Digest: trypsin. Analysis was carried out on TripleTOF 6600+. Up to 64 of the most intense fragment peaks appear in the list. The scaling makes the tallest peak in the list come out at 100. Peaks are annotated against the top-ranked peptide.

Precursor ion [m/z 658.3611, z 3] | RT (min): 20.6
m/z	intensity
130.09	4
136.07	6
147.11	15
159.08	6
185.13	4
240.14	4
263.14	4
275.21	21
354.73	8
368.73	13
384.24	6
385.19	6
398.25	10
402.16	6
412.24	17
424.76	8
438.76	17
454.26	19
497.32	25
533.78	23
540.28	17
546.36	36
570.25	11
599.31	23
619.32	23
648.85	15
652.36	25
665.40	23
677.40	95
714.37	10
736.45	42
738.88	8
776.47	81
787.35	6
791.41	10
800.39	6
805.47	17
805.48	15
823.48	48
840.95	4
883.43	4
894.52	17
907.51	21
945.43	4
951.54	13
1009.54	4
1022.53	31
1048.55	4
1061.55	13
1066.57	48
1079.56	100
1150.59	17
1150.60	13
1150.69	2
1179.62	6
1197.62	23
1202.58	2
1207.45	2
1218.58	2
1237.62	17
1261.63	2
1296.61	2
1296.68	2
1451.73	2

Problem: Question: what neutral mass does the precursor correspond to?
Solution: 1972.061 Da. Working: subtract the proton mass 1.00728 from the m/z, then multiply by 3.

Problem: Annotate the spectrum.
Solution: y1 (147.11), y2 (275.21), y5 (546.36), y6 (677.40), y7 (776.47), y8 (907.51), y8^2+ (454.26), y9 (1022.53), y10 (1079.56), y10^2+ (540.28), y11 (1150.60), y12 (1237.62), y12^2+ (619.32), y15^2+ (738.88), b3 (384.24), b4 (497.32), b6 (665.40), b7 (736.45), b7^2+ (368.73), b8 (823.48), b8^2+ (412.24), b9 (894.52), b10 (951.54), b11 (1066.57), b11^2+ (533.78), b12 (1197.62), b12^2+ (599.31), b13 (1296.68), b13^2+ (648.85), b14^2+ (714.37), b16^2+ (800.39), y1-17 (130.09), y10-18 (1061.55), b8-18 (805.47), b9-18^2+ (438.76), b11-18 (1048.55), b12-18 (1179.62), b16-18^2+ (791.41), precursor-18^3+ (652.36)

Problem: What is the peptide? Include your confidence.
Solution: {"LNRLPAASAGDMVMATVKK": "almost certain, 99%"}